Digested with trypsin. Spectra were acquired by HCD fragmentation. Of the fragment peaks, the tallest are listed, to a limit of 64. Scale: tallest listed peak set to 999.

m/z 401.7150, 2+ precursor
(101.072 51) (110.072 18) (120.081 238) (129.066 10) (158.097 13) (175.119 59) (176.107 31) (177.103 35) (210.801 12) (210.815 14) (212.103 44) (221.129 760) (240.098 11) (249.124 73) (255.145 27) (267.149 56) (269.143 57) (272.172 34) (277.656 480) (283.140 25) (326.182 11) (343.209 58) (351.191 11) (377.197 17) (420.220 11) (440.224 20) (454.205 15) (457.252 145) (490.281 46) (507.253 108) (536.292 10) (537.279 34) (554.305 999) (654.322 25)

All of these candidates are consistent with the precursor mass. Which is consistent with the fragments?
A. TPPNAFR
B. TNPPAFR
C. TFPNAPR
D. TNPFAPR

Best fit: C

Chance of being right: 0.99
Annotated peaks:
m/z 554.31: y5
m/z 221.13: a2
m/z 277.66: y5^2+
m/z 120.08: imm(F)
m/z 457.25: y4
m/z 249.12: b2
m/z 175.12: y1
m/z 343.21: y3
m/z 269.14: y5-NH3^2+
m/z 212.10: int(PN)
m/z 272.17: y2
m/z 537.28: y5-NH3
m/z 255.15: y2-NH3
m/z 283.14: int(PNA)
m/z 440.22: y4-NH3
m/z 351.19: y6^2+
m/z 326.18: y3-NH3